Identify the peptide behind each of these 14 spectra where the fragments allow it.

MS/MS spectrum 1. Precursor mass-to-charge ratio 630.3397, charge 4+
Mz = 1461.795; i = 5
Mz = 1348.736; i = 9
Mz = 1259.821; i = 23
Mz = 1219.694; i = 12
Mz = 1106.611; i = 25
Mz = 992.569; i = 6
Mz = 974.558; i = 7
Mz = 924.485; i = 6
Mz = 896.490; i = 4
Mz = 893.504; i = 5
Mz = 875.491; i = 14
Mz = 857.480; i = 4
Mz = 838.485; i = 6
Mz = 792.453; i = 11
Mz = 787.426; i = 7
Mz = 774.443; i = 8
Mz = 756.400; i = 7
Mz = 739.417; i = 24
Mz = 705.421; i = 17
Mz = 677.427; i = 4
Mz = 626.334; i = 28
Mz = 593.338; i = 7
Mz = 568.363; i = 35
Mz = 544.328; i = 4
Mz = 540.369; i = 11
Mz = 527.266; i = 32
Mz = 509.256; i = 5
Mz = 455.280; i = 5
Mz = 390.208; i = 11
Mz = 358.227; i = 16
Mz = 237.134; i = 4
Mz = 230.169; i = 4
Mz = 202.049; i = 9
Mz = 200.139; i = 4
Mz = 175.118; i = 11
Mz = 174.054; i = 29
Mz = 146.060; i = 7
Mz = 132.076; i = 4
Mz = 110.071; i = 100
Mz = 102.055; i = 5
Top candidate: (tmt)-GAPLHSTVNLENW(diox)VIVHTNR
Assignment confidence: 0.85
Mods: a TMT 6/10/11-plex tag on the N-terminus and dioxidation on W13 | Formula: C108[13C]4H177N32[15N]O33 | Theoretical neutral mass: 2517.3291 Da | Share of listed intensity explained: 77% | Backbone bonds with an ion: 16 of 19
Labelled peaks:
E immonium 102.055
H immonium 110.071
y1 175.118
cleaved tag 230.169
int. VH 237.134
b2 358.227
y3 390.208
b3 455.280
y4-H2O 509.256
y4 527.266
a4 540.369
b4 568.363
y5 626.334
a5 677.427
b5 705.421
y6 739.417
b6-H2O 774.443
b6 792.453
y7 838.485
b7-H2O 875.491
b7 893.504
b8-H2O 974.558
b8 992.569
b9 1106.611
b10 1219.694
b11 1348.736

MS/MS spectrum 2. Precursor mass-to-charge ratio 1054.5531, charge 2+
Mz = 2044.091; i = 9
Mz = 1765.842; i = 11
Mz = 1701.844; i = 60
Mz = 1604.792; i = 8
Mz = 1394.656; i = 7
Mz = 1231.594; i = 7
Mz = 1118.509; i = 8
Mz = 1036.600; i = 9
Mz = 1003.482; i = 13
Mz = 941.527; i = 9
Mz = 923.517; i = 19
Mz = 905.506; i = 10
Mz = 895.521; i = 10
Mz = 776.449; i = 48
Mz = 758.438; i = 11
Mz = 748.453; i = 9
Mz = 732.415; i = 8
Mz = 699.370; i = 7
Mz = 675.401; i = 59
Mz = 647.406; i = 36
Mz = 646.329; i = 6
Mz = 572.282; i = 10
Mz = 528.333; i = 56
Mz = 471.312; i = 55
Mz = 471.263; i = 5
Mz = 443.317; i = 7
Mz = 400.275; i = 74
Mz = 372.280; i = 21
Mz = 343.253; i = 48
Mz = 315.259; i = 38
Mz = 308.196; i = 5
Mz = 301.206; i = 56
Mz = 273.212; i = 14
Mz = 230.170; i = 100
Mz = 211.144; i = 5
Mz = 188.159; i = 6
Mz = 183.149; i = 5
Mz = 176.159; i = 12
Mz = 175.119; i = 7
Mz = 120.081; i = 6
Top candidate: unknown

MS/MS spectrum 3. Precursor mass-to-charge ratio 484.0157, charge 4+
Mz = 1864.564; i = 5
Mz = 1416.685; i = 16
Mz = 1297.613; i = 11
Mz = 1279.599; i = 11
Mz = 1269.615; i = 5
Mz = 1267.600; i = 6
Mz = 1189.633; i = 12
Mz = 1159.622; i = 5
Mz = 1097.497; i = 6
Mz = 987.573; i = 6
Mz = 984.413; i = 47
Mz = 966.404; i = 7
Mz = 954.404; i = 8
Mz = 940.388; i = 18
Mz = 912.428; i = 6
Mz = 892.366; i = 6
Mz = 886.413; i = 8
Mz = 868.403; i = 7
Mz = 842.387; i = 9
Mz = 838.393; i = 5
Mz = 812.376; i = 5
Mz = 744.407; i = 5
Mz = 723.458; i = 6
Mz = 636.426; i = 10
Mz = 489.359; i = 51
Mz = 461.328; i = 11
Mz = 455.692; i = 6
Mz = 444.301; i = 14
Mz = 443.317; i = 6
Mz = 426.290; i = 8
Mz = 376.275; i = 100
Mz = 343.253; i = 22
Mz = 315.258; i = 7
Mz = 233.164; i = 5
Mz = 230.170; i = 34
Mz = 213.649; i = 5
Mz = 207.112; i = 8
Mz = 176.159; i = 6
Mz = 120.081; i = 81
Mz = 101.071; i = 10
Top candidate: (tmt)-LTQGDSDLLSFLK(tmt) with a calcium ion in place of two protons (+37.947 Da) (unlocalised)
Assignment confidence: 0.90
Labelled peaks:
Q immonium 101.071
F immonium 120.081
cleaved tag 230.170
a1 315.258
b1 343.253
y1 376.275
b2-H2O 426.290
b2 444.301
y2 489.359
y3 636.426
y4 723.458
b5 744.407
b7-H2O 966.404
b7 984.413
b8 1097.497
y8 1189.633
a10 1269.615
b10-H2O 1279.599
b10 1297.613

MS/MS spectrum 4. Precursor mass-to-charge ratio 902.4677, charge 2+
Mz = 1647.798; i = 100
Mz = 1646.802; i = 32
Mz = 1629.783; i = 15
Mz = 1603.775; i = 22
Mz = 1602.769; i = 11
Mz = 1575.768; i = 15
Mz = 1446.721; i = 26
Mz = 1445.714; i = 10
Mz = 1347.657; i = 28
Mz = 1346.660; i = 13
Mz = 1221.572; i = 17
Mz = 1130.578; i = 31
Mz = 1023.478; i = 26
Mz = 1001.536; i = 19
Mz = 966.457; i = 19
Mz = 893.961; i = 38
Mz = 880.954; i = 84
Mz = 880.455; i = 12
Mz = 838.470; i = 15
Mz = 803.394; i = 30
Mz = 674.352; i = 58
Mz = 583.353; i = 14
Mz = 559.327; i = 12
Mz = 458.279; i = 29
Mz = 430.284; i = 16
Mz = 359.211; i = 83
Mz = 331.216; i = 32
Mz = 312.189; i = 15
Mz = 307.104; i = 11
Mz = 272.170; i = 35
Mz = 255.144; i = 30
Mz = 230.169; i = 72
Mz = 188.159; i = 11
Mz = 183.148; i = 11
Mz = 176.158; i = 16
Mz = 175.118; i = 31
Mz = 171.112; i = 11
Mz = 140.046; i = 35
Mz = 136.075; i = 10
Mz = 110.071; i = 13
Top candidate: (tmt)-FGLSFWYDTVSPR
Assignment confidence: 0.99
Mods: a TMT 6/10/11-plex tag on the N-terminus | Formula: C84[13C]4H123N18[15N]O22 | Theoretical neutral mass: 1802.9195 Da | Share of listed intensity explained: 45% | Backbone bonds with an ion: 7 of 12
Labelled peaks:
Y immonium 136.075
y1 175.118
cleaved tag 230.169
y2-NH3 255.144
y2 272.170
y3 359.211
y4 458.279
y5 559.327
y6 674.352
precursor-NH3 2+ 893.961
y8 1023.478
b7 1130.578
b9 1346.660
b10 1445.714
b12 1629.783

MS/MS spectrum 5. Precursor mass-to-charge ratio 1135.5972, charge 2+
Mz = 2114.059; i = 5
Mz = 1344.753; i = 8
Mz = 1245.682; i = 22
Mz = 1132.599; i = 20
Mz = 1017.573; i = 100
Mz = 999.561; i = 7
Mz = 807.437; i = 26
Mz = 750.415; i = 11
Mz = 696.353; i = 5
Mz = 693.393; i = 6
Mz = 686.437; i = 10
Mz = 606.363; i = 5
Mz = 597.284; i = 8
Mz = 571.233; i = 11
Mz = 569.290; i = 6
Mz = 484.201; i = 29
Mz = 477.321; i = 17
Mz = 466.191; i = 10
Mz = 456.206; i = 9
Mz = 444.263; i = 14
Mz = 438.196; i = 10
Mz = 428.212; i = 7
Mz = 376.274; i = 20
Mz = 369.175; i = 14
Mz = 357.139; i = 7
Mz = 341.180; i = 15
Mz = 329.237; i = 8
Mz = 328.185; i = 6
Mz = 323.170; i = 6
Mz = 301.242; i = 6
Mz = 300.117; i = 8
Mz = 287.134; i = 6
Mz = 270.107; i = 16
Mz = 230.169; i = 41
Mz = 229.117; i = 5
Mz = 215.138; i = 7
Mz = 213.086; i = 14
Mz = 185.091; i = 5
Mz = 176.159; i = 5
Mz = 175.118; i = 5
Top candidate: EISPDGVDLVLDPLGGSETK(tmt)
Assignment confidence: 0.99
Mods: a TMT 6/10/11-plex tag on K20 | Formula: C96[13C]4H165N22[15N]O36 | Theoretical neutral mass: 2269.1892 Da | Share of listed intensity explained: 75% | Backbone bonds with an ion: 10 of 19
Labelled peaks:
int. SP 185.091
int. PD 213.086
a2 215.138
int. DL 229.117
cleaved tag 230.169
int. PDG 270.107
int. SPD 300.117
int. VDL 328.185
int. SPDG 357.139
int. PDGV 369.175
y1 376.274
y2 477.321
int. PDGVD 484.201
int. PDGVDL 597.284
y3 606.363
y4 693.393
y5 750.415
y6 807.437
y8-H2O 999.561
y8 1017.573
y9 1132.599
y10 1245.682
y11 1344.753

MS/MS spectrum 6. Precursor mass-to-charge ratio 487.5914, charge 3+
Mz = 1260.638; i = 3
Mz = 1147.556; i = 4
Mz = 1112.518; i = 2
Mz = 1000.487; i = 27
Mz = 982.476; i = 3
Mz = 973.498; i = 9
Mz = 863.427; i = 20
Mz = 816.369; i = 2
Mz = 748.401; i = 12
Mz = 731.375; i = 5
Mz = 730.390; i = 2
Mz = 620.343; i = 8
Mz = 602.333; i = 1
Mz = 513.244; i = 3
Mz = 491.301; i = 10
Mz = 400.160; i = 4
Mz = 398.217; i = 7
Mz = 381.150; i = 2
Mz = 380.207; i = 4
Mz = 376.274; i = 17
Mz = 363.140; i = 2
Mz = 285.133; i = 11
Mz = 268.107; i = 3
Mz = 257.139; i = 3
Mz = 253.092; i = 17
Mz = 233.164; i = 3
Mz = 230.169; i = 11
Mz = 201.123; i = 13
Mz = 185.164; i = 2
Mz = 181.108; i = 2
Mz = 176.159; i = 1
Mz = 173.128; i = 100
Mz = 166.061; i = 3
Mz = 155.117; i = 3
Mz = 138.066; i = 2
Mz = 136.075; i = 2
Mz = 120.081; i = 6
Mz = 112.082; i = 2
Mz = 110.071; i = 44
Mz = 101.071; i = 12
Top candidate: TVLFHDQEDK(tmt)
Assignment confidence: 0.99
Mods: a TMT 6/10/11-plex tag on K10 | Formula: C62[13C]4H102N15[15N]O21 | Theoretical neutral mass: 1459.7510 Da | Share of listed intensity explained: 89% | Backbone bonds with an ion: 8 of 9
Labelled peaks:
Q immonium 101.071
H immonium 110.071
F immonium 120.081
a2 173.128
b2 201.123
cleaved tag 230.169
int. HD 253.092
int. FH-CO 257.139
int. FH 285.133
y1 376.274
int. HDQ 381.150
int. LFH 398.217
int. FHD 400.160
y2 491.301
int. LFHD 513.244
y3-H2O 602.333
y3 620.343
y4-H2O 730.390
y4-NH3 731.375
y4 748.401
y5 863.427
y6-H2O 982.476
y6 1000.487
y7 1147.556
y8 1260.638

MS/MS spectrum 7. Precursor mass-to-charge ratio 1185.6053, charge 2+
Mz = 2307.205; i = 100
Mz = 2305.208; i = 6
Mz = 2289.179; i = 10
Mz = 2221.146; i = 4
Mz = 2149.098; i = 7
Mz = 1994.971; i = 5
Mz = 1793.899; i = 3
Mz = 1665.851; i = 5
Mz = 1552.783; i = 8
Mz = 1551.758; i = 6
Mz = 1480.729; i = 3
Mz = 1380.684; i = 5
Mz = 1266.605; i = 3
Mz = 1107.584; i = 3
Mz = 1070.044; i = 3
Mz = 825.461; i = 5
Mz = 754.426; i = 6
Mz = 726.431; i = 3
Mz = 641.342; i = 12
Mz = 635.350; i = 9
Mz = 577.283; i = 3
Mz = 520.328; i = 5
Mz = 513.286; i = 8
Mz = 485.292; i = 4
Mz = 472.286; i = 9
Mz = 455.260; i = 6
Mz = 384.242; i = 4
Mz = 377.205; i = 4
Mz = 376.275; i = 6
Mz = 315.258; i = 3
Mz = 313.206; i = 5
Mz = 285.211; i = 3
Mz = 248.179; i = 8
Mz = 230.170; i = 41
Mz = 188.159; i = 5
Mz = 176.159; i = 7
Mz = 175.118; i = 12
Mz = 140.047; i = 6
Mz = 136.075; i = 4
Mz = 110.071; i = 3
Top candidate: (tmt)-M(ox)AEQLATLC(cam)ATLGEYPSIR at M+1
Assignment confidence: 0.90
Other candidates: (tmt)-M(ox)AEQ(deam)LATLC(cam)ATLGEYPSIR (0.05)
Deamidation and a 13C precursor both add about 1 Da.
Mods: a TMT 6/10/11-plex tag on the N-terminus, oxidation on M1 and carbamidomethylation on C9 | Formula: C99[13C]4H170N25[15N]O33S2 | Theoretical neutral mass: 2368.1970 Da | Share of listed intensity explained: 38% | Backbone bonds with an ion: 8 of 18
Labelled peaks (top candidate):
Y immonium 136.075
y1 175.118
cleaved tag 230.170
b1 377.205
b2-CH4SO 384.242
y4-NH3 455.260
y4 472.286
b3-CH4SO 513.286
b3 577.283
y5 635.350
b4-CH4SO 641.342
b5-CH4SO 754.426
b6-CH4SO 825.461
y11 1266.605
y13 1480.729
b16 1994.971

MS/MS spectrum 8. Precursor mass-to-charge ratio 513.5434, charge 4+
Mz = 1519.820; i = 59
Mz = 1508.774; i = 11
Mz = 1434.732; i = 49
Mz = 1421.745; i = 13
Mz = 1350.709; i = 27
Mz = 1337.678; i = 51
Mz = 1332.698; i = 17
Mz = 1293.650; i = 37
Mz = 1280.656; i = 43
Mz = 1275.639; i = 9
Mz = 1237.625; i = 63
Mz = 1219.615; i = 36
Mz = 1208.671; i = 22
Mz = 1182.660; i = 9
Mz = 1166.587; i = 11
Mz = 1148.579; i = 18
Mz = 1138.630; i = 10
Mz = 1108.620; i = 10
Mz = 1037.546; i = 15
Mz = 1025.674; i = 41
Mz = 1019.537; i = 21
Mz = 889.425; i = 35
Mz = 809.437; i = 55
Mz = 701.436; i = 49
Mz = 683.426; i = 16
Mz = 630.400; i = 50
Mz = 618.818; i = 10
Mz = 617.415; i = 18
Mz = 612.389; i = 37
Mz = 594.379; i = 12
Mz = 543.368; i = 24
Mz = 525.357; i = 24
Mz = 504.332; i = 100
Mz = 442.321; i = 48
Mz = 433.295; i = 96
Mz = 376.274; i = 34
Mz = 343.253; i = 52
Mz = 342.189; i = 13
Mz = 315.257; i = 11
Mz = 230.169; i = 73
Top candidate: (tmt)-IVTSALAELDGPLAGK(tmt) plus a potassium ion in place of a proton (+37.956 Da), site not determined
Assignment confidence: 0.90
Labelled peaks:
cleaved tag 230.169
a1 315.257
b1 343.253
y1 376.274
y2 433.295
b2 442.321
y3 504.332
b3-H2O 525.357
b3 543.368
b4-H2O 612.389
y4 617.415
b4 630.400
b5-H2O 683.426
b5 701.436
y8-H2O 1019.537
y8 1037.546
y9-H2O 1148.579
y9 1166.587
y10-H2O 1219.615
y10 1237.625
b10 1280.656
y11-H2O 1332.698
b11 1337.678
y11 1350.709
y12 1421.745
b12 1434.732
y13 1508.774

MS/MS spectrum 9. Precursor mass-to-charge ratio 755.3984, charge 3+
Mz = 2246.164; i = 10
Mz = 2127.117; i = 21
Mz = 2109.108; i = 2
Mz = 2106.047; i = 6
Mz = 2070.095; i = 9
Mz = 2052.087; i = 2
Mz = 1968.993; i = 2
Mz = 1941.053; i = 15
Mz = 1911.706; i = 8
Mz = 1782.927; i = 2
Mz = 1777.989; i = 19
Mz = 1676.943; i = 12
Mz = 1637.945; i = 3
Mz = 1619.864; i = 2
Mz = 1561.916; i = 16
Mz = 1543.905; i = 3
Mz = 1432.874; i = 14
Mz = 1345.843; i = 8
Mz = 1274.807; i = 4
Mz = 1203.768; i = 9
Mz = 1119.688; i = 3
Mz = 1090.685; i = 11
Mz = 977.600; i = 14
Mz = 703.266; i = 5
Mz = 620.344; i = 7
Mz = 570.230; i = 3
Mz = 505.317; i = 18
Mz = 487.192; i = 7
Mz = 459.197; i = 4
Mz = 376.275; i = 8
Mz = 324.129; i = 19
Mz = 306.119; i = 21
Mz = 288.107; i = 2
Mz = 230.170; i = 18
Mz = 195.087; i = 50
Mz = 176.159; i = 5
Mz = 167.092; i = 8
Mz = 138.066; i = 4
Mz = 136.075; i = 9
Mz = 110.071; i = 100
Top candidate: HGEYTDESAALIK(tmt)DEK(tmt)
Assignment confidence: 0.99
Mods: a TMT 6/10/11-plex tag on K13 and a TMT 6/10/11-plex tag on K16 | Formula: C93[13C]8H160N22[15N]2O34 | Theoretical neutral mass: 2263.1738 Da | Share of listed intensity explained: 90% | Backbone bonds with an ion: 15 of 15
Labelled peaks:
H immonium 110.071
Y immonium 136.075
a2 167.092
b2 195.087
cleaved tag 230.170
b3-H2O 306.119
b3 324.129
y1 376.275
a4 459.197
b4 487.192
y2 505.317
b5-H2O 570.230
y3 620.344
b6 703.266
y4 977.600
y5 1090.685
y6 1203.768
y7 1274.807
y8 1345.843
y9 1432.874
y10-H2O 1543.905
y10 1561.916
y11 1676.943
y12 1777.989
y13 1941.053
y14-H2O 2052.087
y14 2070.095
y15-H2O 2109.108
y15 2127.117

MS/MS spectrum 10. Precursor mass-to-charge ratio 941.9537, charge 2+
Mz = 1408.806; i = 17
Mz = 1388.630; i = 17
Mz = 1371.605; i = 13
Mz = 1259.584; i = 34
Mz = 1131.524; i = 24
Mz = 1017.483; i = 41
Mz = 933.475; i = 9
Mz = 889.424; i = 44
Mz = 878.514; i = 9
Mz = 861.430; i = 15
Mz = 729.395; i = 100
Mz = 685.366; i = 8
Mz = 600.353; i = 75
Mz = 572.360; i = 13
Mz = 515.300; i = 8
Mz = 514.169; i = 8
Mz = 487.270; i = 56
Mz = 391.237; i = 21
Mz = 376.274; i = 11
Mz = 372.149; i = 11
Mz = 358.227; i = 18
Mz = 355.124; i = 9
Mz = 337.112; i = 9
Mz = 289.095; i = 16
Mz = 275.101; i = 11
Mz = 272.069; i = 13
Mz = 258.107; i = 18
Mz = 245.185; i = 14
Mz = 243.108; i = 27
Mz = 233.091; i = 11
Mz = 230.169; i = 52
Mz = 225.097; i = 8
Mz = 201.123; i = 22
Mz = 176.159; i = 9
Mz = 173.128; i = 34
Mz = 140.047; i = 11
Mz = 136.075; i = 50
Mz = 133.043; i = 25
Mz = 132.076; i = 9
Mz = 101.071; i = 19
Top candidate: (tmt)-QEIEC(cam)QNQEYSLL
Assignment confidence: 0.99
Mods: a TMT 6/10/11-plex tag on the N-terminus and carbamidomethylation on C5 | Formula: C77[13C]4H128N19[15N]O29S | Theoretical neutral mass: 1881.8981 Da | Share of listed intensity explained: 80% | Backbone bonds with an ion: 10 of 12
Labelled peaks:
Q immonium 101.071
C(cam) immonium 133.043
Y immonium 136.075
int. SL-CO 173.128
int. SL 201.123
cleaved tag 230.169
int. QN 243.108
y2 245.185
int. QE 258.107
int. C(cam)Q 289.095
b1 358.227
int. NQE 372.149
b2 487.270
a3 572.360
b3 600.353
b4 729.395
a5 861.430
b5 889.424
b6 1017.483
b7 1131.524
b8 1259.584
b9-NH3 1371.605
b9 1388.630

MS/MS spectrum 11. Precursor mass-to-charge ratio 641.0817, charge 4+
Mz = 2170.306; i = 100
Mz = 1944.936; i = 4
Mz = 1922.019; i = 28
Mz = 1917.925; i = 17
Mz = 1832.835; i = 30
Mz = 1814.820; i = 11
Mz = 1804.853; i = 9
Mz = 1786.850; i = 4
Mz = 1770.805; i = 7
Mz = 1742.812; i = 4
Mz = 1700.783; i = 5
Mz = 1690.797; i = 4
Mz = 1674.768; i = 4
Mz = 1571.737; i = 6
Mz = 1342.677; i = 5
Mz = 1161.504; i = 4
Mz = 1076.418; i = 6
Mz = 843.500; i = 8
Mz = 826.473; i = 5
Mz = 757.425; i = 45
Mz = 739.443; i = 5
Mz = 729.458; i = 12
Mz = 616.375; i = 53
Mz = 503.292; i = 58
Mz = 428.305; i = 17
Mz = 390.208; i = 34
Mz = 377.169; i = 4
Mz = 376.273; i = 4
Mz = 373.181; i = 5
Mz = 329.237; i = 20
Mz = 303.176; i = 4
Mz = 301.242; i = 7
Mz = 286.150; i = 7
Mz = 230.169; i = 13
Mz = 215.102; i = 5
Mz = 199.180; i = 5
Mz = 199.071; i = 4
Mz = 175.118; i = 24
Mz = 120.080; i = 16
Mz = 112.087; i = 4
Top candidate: (tmt)-VVDVDTGTDLTSFTNILLSQR with a potassium ion in place of a proton (+37.956 Da) (unlocalised)
Assignment confidence: 0.90
Labelled peaks:
R-NH3 immonium 112.087
F immonium 120.080
y1 175.118
int. VD 215.102
cleaved tag 230.169
y2-NH3 286.150
a1 301.242
y2 303.176
b1 329.237
y3-NH3 373.181
y3 390.208
b2 428.305
y4 503.292
y5 616.375
y6 729.458
b5 757.425
y7-NH3 826.473
y7 843.500
b14-H2O 1700.783
y16-H2O 1786.850
a15 1804.853
b15-H2O 1814.820
b15 1832.835

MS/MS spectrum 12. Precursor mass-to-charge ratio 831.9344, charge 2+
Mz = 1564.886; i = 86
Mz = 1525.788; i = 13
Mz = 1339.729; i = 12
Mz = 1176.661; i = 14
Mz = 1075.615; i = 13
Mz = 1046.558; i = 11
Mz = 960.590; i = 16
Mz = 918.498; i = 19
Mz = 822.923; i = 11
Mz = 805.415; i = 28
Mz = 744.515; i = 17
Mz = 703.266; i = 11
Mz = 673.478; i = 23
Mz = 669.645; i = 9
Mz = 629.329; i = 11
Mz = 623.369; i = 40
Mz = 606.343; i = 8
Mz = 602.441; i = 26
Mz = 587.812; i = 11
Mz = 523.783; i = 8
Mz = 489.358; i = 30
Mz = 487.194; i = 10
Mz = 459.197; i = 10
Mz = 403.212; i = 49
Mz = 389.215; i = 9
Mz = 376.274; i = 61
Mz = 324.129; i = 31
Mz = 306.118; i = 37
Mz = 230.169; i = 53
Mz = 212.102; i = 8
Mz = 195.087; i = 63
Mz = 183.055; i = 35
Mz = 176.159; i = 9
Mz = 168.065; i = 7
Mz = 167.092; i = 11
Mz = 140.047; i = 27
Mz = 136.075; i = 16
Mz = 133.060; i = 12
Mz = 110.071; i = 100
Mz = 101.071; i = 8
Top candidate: HGEYTDESAALIK(tmt)
Assignment confidence: 0.90
Mods: a TMT 6/10/11-plex tag on K13 | Formula: C70[13C]4H116N17[15N]O25 | Theoretical neutral mass: 1661.8464 Da | Share of listed intensity explained: 59% | Backbone bonds with an ion: 11 of 12
Labelled peaks:
H immonium 110.071
Y immonium 136.075
a2 167.092
b2 195.087
cleaved tag 230.169
b3-H2O 306.118
b3 324.129
y1 376.274
a4 459.197
b4 487.194
y2 489.358
y3 602.441
y4 673.478
b6 703.266
y5 744.515
precursor-H2O 2+ 822.923
y7 960.590
y8 1075.615
y9 1176.661
y10 1339.729
y12 1525.788

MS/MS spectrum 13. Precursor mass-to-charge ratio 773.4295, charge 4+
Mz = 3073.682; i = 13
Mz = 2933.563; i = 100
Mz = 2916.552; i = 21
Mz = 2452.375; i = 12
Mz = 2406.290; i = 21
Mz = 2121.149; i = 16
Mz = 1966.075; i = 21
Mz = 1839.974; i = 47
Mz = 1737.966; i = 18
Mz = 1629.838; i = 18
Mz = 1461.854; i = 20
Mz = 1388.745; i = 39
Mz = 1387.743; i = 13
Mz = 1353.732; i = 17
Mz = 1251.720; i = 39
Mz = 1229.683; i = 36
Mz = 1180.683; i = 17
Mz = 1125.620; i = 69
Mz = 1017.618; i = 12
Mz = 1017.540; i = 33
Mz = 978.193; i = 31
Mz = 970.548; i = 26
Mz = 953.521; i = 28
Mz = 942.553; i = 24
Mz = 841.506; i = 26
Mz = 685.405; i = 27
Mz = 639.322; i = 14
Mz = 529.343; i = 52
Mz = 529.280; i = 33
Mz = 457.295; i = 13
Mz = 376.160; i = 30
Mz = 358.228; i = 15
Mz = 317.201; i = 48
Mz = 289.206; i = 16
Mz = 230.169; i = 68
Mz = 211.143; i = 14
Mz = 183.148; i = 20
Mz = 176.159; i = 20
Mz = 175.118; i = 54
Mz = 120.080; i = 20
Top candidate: (tmt)-QVIDREPLAPIFELDK(tmt)EFVW(diox)R
Assignment confidence: 0.90
Mods: a TMT 6/10/11-plex tag on the N-terminus, a TMT 6/10/11-plex tag on K16 and dioxidation on W20 | Formula: C138[13C]8H226N32[15N]2O39 | Theoretical neutral mass: 3089.6956 Da | Share of listed intensity explained: 60% | Backbone bonds with an ion: 12 of 20
Labelled peaks:
F immonium 120.080
y1 175.118
int. PL-CO 183.148
int. PL 211.143
cleaved tag 230.169
b1 358.228
y2-NH3 376.160
b2 457.295
y4 639.322
b4 685.405
b5 841.506
a6 942.553
b6-NH3 953.521
b6 970.548
y6 1125.620
b8 1180.683
b9 1251.720
y8 1353.732
b11 1461.854
y10 1629.838
b13 1737.966
y12 1839.974
b15 1966.075
y15 2121.149
y17 2406.290
b17 2452.375

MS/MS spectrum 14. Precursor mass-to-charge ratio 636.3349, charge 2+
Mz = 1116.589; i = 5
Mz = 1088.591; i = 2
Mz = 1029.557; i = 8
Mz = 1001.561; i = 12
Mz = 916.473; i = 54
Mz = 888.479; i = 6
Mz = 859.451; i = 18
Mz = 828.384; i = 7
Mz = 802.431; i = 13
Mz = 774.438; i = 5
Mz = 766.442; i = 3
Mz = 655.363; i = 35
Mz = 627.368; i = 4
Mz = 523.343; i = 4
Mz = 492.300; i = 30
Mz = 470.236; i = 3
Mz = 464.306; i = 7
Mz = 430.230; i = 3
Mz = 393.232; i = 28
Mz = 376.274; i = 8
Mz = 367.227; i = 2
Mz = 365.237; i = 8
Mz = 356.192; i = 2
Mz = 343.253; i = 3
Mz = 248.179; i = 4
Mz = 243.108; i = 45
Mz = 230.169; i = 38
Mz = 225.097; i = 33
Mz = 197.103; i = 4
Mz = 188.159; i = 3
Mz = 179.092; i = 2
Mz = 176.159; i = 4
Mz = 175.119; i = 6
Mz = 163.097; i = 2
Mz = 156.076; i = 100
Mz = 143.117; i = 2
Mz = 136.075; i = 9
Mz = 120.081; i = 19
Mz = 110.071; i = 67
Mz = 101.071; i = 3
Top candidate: (tmt)-YVYFGGISH
Assignment confidence: 0.99
Mods: a TMT 6/10/11-plex tag on the N-terminus | Formula: C59[13C]4H87N12[15N]O15 | Theoretical neutral mass: 1270.6549 Da | Share of listed intensity explained: 90% | Backbone bonds with an ion: 8 of 8
Labelled peaks:
H immonium 110.071
F immonium 120.081
Y immonium 136.075
y1 156.076
y2-H2O 225.097
cleaved tag 230.169
y2 243.108
y3 356.192
a1 365.237
b1 393.232
a2 464.306
y5 470.236
b2 492.300
a3 627.368
b3 655.363
a4 774.438
b4 802.431
b5 859.451
a6 888.479
b6 916.473
a7 1001.561
b7 1029.557
a8 1088.591
b8 1116.589

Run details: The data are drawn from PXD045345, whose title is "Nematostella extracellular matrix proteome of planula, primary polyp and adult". Sampled organism(s): Nematostella vectensis. The enzyme used for digestion was trypsin. The mass spectrometer used for acquisition was Q Exactive.